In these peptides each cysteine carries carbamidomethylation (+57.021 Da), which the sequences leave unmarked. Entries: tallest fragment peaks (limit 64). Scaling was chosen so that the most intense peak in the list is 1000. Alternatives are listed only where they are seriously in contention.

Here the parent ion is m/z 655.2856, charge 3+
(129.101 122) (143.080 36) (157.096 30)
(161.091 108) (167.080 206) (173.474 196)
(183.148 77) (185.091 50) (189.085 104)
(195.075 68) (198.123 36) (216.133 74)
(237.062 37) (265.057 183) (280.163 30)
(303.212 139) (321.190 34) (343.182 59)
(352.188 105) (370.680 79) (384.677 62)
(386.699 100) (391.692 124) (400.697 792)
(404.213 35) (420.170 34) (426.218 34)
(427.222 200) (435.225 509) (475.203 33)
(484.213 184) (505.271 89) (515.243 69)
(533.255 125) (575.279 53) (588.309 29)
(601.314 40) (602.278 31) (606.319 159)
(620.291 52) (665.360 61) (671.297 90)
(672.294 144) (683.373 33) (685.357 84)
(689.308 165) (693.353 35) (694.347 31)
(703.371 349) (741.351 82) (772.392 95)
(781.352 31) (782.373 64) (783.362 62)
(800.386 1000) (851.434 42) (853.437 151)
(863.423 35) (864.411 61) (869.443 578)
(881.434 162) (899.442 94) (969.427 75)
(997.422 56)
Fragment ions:
mz,ion
129.101,y1-H2O
161.091,a2
189.085,b2
198.123,internal SK-H2O
216.133,internal SK
237.062,internal S(ph)P-CO
265.057,internal S(ph)P
303.212,y2
343.182,y6-H2O(2+)
352.188,y6(2+)
386.699,y7-H3PO4(2+)
404.213,b4
435.225,y8-H3PO4(2+)
475.203,y8-H2O(2+)
484.213,y8(2+)
505.271,y4
515.243,b5-H2O
533.255,b5
588.309,y5-H2O
602.278,b6-H2O
606.319,y5
620.291,b6
685.357,y6-H2O
689.308,b7-H3PO4
703.371,y6
772.392,y7-H3PO4
869.443,y8-H3PO4
899.442,b9-H3PO4
969.427,a9
997.422,b9
Assignment: TSSKESS(ph)PIPS(ph)PTSDRK, probability 95%
Mods: phosphorylation on S7 and phosphorylation on S11; Chemical formula: C74H128N22O36P2; Error: +0.7 ppm; Explained intensity: 48%; Cleavages seen: 9 of 16; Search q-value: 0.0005; Neutral mass: 1962.835 Da; Order taken from the database: T1-S2, S3-K4, S7-I9, P10-S11, S14-D15, R16-K17

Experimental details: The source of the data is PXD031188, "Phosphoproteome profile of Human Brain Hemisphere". The sample derives from Homo sapiens. Sample details: material: brain, frontal cortex; hemisphere: left; extract: TiO2 phosphopeptide enrichment. Digested with trypsin. Acquired on Orbitrap Fusion with HCD.